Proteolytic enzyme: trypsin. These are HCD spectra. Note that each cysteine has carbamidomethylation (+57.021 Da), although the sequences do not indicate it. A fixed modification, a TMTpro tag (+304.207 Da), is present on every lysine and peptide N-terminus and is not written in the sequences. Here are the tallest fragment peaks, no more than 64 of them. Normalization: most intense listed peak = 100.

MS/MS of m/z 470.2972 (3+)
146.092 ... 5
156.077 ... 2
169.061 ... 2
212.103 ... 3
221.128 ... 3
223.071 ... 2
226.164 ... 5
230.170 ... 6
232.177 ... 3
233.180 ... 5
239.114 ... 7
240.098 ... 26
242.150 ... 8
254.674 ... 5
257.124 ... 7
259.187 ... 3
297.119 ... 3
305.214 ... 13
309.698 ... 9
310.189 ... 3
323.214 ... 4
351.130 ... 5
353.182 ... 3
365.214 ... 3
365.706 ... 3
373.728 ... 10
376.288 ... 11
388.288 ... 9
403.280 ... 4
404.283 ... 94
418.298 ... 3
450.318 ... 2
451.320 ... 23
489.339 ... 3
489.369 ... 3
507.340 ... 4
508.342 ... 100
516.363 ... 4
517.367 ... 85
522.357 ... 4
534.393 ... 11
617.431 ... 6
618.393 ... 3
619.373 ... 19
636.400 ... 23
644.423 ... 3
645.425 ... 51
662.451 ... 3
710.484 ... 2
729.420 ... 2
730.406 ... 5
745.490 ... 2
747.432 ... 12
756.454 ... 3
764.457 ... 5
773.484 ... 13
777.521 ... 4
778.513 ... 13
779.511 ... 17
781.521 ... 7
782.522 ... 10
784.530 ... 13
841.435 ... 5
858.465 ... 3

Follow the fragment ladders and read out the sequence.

The precursor ion (m/z 470.2972, charge 3+) has a neutral mass of 1407.870 Da.

Take water plus a proton (19.018) as the start and read the y series from the C-terminus:
y1 451.320: +432.302 = K(+304.21)
y2 508.342: +57.022 = G
y3 636.400: +128.058 = Q
y4 764.457: +128.057 = Q
End of the y ladder to MH+: 644.42 = a stretch that the mass alone does not identify

b ladder as read from the N-terminus, with a proton (1.007) as the base:
b1 404.283: +403.276 = V with the terminal +304.21
b2 517.367: +113.084 = L/I
b3 645.425: +128.058 = Q
b4 773.484: +128.059 = Q
From the last b ion to the whole peptide (MH+, less water): 617.38 = a stretch that the mass alone does not identify

Assigned peptide VLQQQGK, theoretical mass 1407.869 Da. These steps cannot tell L from I.

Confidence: high
Identified fragments: {"226.164": "y1^2", "242.150": "internal LQ", "254.674": "y2^2", "257.124": "internal QQ", "305.214": "whole tag", "310.189": "y3-17^2", "376.288": "a1", "404.283": "b1", "451.320": "y1", "489.369": "a2", "508.342": "y2", "517.367": "b2", "617.431": "a3", "618.393": "y3-18", "619.373": "y3-17", "636.400": "y3", "645.425": "b3", "745.490": "a4", "747.432": "y4-17", "756.454": "b4-17", "764.457": "y4", "773.484": "b4"}